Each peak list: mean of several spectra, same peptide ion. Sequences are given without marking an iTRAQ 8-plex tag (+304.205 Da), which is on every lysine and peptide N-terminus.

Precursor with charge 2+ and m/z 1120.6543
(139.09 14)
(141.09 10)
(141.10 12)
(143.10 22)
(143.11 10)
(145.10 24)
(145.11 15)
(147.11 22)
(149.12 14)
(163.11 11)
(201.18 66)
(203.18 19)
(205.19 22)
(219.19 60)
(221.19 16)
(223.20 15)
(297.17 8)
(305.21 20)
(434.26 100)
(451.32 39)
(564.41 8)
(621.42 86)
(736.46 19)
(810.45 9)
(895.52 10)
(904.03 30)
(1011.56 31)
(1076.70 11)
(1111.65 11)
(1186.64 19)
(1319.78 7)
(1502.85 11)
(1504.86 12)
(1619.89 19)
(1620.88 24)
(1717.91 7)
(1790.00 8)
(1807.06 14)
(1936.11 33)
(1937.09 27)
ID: EPIKNEANN[+0.9840]GLK (prob. 99%)
Modifications: deamidation on N9
Elemental formula: C77[13C]21H166N25[15N]3O30
Theoretical neutral mass: 2239.2940 Da
Protein: Peptidyl-prolyl cis-trans isomerase B (ppiB, P23869)
Position in protein: 66-77
Taxon: Escherichia coli
Residues whose order the peaks leave open: P2-K4, N5-E6, A7-N8
Fragment assignments:
ion	m/z
y1	451.32
y2	564.41
y3	621.42
y4	736.46
y11	1807.06
y11++	904.03
b1	434.26
b4	1076.70
b6	1319.78
b8	1504.86
b9	1619.89
b9++	810.45
b11	1790.00
b11++	895.52
precursor-H2O++	1111.65
whole tag	305.21
b9 iso1	1620.88

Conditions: Species of origin: Escherichia coli. MS/MS fragmentation: HCD.